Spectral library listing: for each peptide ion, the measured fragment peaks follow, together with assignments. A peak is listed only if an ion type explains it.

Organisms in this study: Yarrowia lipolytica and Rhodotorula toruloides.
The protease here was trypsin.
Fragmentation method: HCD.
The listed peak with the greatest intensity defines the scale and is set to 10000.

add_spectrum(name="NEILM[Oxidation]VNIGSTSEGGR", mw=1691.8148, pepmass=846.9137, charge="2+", productMz=[175.1179,244.0920,289.1618,357.1767,617.2990,693.3115,750.3356,814.9096,863.4174,977.4622,1076.5328,1223.5616,1272.6532,1336.6536,1449.7300], relInt=[1229,5677,1298,6433,2752,2086,10000,1265,3370,9212,7332,6490,2586,6470,1884], annotation=["y1","b2","y3","b3","b5","y7","y8","prec-64^2","y9","y10","y11","y12","y13-64","y13","y14"])
Est. probability: 99%

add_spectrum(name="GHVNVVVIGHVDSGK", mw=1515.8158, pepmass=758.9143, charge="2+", productMz=[110.0706,129.1015,167.0924,195.0867,204.1335,291.1653,294.1553,406.1935,408.1998,507.2684,606.3373,699.3418,705.4083,730.3943,749.9086,750.3948,812.4293,818.4842,911.4963,1010.5663,1109.6504,1223.6752,1226.6584,1322.7471], relInt=[757,584,1335,10000,763,1157,5177,1784,1646,4272,2568,4501,2341,1040,1220,987,3503,1295,3979,5602,2095,7171,1002,4347], annotation=["Imm-H","y1-18","a2","b2","y2","y3","b3","y4","b4","b5","b6","y7","b7","y14^2","prec-18^2","prec-17^2","y8","b8","y9","y10","y11","y12","b12","y13"])
Est. probability: 99%

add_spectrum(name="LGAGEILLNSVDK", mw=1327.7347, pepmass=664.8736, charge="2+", productMz=[129.0652,130.0862,143.1154,147.1118,171.1115,187.0697,258.1075,262.1386,299.1690,300.1543,315.1282,410.2025,428.2124,448.2439,513.3029,541.2947,562.2814,675.3659,788.4475,901.5303,1030.5836,1087.5973,1158.6350,1215.6592], relInt=[940,948,933,1173,4682,1064,1005,1088,1076,912,1274,1113,2294,1031,1361,2482,4135,5587,10000,8073,2009,6067,2254,4083], annotation=["int GA","y1-17","a2","y1","b2","int GE","int AGE","y2","b4","int GEI","int GAGE","b5-18","b5","y4","a6","b6","y5","y6","y7","y8","y9","y10","y11","y12"])
Est. probability: 99%

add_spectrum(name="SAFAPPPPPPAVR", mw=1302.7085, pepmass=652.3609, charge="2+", productMz=[120.0799,141.1015,159.0756,167.1172,169.0961,195.1121,288.1340,306.1443,318.6938,359.1711,367.2209,377.1825,415.7475,464.2737,539.3311,636.3837,733.4359,830.4883,927.5409], relInt=[1240,137,204,229,207,557,219,2522,825,216,2756,606,3440,10000,387,870,2568,3577,6719], annotation=["Imm-F","int AP-28","b2","int PP-28","int AP","int PP","b3-18","b3","y6^2","b4-18","y7^2","b4","y8^2","y9^2","y5","y6","y7","y8","y9"])
Est. probability: 99%

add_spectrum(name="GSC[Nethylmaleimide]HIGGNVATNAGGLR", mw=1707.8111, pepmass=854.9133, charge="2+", productMz=[110.0713,175.1191,223.1556,251.1500,366.1227,402.2453,482.1834,492.1695,510.1783,587.3181,595.2686,623.2615,668.8578,680.2762,688.3738,759.4083,782.8863,845.9053,846.3927,851.3566,858.4767,950.4253,972.5177,1029.5441,1086.5638,1199.6459,1336.7070], relInt=[1039,475,236,266,299,288,1811,293,2837,393,1525,2483,1425,315,788,1167,568,1503,889,325,720,579,415,1386,10000,3405,299], annotation=["Imm-H","y1","int HI-28","int HI","int C[Nethylmaleimide]H","y4","a4","b4-18","b4","y6","a5","b5","y14^2","b6","y7","y8","y15^2","prec-18^2","prec-17^2","b8","y9","b9","y10","y11","y12","y13","y14"])
Est. probability: 99%